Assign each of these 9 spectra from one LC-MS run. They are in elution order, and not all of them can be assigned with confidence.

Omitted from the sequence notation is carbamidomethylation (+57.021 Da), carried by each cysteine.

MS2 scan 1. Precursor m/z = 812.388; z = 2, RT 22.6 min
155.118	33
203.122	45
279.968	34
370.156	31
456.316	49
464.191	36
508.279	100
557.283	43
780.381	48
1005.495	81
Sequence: VMSEATPQGGSAPTYK
Conf.: possible, 60%
Alternatives: n/a
Peak assignments: a2 at 203.12, y4 at 508.28, y8 at 780.38, y10 at 1005.50

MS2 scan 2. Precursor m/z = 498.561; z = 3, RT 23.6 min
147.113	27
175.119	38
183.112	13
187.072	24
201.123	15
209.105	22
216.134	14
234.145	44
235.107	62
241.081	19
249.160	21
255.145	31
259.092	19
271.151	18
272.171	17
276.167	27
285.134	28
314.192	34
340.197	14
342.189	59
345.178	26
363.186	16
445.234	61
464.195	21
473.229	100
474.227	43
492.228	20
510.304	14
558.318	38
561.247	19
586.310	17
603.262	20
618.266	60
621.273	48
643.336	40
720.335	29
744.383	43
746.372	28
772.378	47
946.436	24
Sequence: DFFHAEKGPCER with an M+1 precursor
Conf.: confident, 99%
Alternatives: n/a
Mods: only the fixed ones | Elemental formula: C65H93N19O20S | Explained intensity: 22%
Peak assignments: y1 at 175.12, a2 at 235.11, y3 at 464.20, p-H2O³⁺ at 492.23, y4 at 561.25, b5 at 618.27, y6 at 746.37, y8 at 946.44

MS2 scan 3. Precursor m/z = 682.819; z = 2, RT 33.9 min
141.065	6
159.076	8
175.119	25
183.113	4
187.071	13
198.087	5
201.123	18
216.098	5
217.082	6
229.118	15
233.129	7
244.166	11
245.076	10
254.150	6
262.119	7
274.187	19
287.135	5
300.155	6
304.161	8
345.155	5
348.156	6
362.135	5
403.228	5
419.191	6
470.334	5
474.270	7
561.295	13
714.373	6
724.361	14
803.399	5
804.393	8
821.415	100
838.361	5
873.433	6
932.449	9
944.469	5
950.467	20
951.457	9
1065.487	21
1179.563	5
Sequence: ADLDEPYSAVER
Conf.: confident, 99%
Alternatives: n/a
Mods: none | Elemental formula: C58H89N15O23 | Explained intensity: 69%
Peak assignments: a2 at 159.08, y1 at 175.12, b2 at 187.07, internal-DL-CO at 201.12, internal-DE-CO at 217.08, internal-DL at 229.12, internal-DE at 245.08, y2-NH3 at 287.14, b3 at 300.16, y2 at 304.16, internal-PYS at 348.16, y3 at 403.23, internal-PYSA at 419.19, y4 at 474.27, y5 at 561.30, y6 at 724.36, y7-H2O at 803.40, y7-NH3 at 804.39, y7 at 821.42, y8-H2O at 932.45, y9 at 1065.49

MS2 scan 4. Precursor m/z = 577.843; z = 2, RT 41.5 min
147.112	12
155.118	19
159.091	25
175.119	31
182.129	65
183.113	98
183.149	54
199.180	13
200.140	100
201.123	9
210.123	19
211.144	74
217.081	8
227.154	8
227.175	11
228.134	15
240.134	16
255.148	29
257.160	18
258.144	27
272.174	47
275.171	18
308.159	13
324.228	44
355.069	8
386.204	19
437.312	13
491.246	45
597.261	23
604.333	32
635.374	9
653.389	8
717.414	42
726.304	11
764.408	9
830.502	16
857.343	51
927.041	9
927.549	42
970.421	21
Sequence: QVPLLLSEQK
Conf.: confident, 99%
Alternatives: n/a
Mods: none | Elemental formula: C52H91N13O16 | Explained intensity: 43%
Peak assignments: y1 at 147.11, a2 at 200.14, b2-H2O at 210.12, b2 at 228.13, y2-H2O at 257.16, y2-NH3 at 258.14, y2 at 275.17, b3-NH3 at 308.16, internal-PLL at 324.23, y3-H2O at 386.20, internal-PLLL at 437.31, y4 at 491.25, y5 at 604.33, internal-PLLLSE at 653.39, y6 at 717.41, y7 at 830.50, y8 at 927.55

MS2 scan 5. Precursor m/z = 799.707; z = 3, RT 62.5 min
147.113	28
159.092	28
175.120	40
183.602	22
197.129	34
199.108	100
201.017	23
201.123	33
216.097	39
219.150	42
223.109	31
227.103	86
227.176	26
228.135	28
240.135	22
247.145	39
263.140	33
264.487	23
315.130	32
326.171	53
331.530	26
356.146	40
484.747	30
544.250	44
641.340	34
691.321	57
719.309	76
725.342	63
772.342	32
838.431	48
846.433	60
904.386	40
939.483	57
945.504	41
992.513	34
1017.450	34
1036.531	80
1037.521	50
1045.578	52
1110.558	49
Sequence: YVDGHFVESYYPTIENTFSK with an M+1 precursor
Conf.: probable, 90%
Alternatives: n/a
Mods: none | Elemental formula: C112H154N24O35 | Explained intensity: 26%
Peak assignments: y1 at 147.11, b2 at 263.14, a6 at 691.32, b6 at 719.31, y6 at 725.34, y7 at 838.43, y8 at 939.48, y9 at 1036.53

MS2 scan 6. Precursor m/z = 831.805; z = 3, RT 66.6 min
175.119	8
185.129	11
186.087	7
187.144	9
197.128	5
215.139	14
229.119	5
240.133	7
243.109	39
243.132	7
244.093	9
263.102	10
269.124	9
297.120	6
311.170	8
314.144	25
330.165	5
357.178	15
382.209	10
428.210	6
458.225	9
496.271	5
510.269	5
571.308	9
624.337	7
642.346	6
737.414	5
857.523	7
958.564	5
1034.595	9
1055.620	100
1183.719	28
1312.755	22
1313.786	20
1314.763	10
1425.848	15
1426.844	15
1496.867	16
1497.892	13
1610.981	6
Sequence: GGQAITLDQLALEKPTGANTLLLR
Conf.: probable, 90%
Alternatives: n/a
Mods: none | Elemental formula: C109H189N31O35 | Explained intensity: 76%
Peak assignments: y1 at 175.12, internal-AI at 185.13, internal-GQ at 186.09, internal-IT-CO at 187.14, internal-IT-H2O at 197.13, internal-IT at 215.14, internal-LD at 229.12, b3 at 243.11, internal-LE at 243.13, internal-DQ at 244.09, b4-NH3 at 297.12, b4 at 314.14, internal-TLD at 330.17, internal-LDQ at 357.18, internal-DQLA at 428.21, internal-TLDQ at 458.23, b6-H2O at 510.27, b7-NH3 at 624.34, y8 at 857.52, y9 at 958.56, y10 at 1055.62, y11 at 1183.72, y12 at 1312.76, y13 at 1425.85, y13 iso1 at 1426.84, y14 at 1496.87

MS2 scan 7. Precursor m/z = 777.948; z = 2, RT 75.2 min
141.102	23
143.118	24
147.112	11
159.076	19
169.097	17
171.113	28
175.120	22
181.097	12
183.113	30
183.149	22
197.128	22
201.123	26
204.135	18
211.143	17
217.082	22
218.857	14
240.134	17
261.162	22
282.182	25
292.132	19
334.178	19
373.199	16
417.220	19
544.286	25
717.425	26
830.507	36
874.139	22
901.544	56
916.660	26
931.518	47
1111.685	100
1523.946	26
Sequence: AVSADPLALLTTVQR
Conf.: probable, 90%
Alternatives: n/a
Mods: none | Elemental formula: C68H119N19O22 | Explained intensity: 40%
Peak assignments: a2 at 143.12, b2 at 171.11, y1 at 175.12, b3-H2O at 240.13, internal-PLA at 282.18, y6 at 717.43, y7 at 830.51, y8 at 901.54, y10 at 1111.69

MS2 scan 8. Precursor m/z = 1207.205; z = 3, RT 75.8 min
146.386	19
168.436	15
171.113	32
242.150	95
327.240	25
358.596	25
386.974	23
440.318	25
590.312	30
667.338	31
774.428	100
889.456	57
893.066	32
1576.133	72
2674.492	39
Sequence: LGALLNETQDSCRDVYECSCDEIDALCAIAR with an M+2 precursor
Conf.: possible, 45%
Alternatives: LGALLN(+0.98)ETQDSCRDVYECSCDEIDALCAIAR with an M+1 precursor (unlikely, 15%)
Either deamidation, or the instrument picked a heavier isotope.
Peak assignments for the leading candidate: b2 at 171.11, b3 at 242.15, y5 at 590.31, y7 at 774.43, y8 at 889.46

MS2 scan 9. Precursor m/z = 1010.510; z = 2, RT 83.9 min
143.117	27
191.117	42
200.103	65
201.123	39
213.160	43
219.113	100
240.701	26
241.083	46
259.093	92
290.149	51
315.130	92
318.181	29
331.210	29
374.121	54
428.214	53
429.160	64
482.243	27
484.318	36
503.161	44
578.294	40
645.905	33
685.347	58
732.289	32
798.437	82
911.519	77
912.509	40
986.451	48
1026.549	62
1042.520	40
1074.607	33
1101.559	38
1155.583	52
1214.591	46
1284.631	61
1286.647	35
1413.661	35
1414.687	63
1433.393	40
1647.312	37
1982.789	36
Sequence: AQDIKEILDEEEVAFAVT
Conf.: confident, 99%
Alternatives: n/a
Mods: none | Elemental formula: C89H142N20O33 | Explained intensity: 46%
Peak assignments: b2 at 200.10, y2-H2O at 201.12, internal-AFA at 290.15, b3 at 315.13, internal-VAF at 318.18, internal-DEE at 374.12, b4 at 428.21, internal-DEEE at 503.16, b10²⁺ at 578.29, b6 at 685.35, b7 at 798.44, b8 at 911.52, b9 at 1026.55, b10 at 1155.58, b11 at 1284.63, b12 at 1413.66

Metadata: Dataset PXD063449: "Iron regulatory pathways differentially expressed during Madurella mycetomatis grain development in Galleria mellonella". Sampled organism(s): Madurella mycetomatis. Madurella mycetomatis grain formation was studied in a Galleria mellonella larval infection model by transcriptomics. The sample: strain: MM55; material: mycelia; treatment: iron limitation; time: 7 days; medium: iron-deplete yeast nitrogen base with glucose and glutamine, pH 6.5; extract: SDS lysate, FASP tryptic digest. The protease here was trypsin. These are HCD spectra acquired on Q Exactive.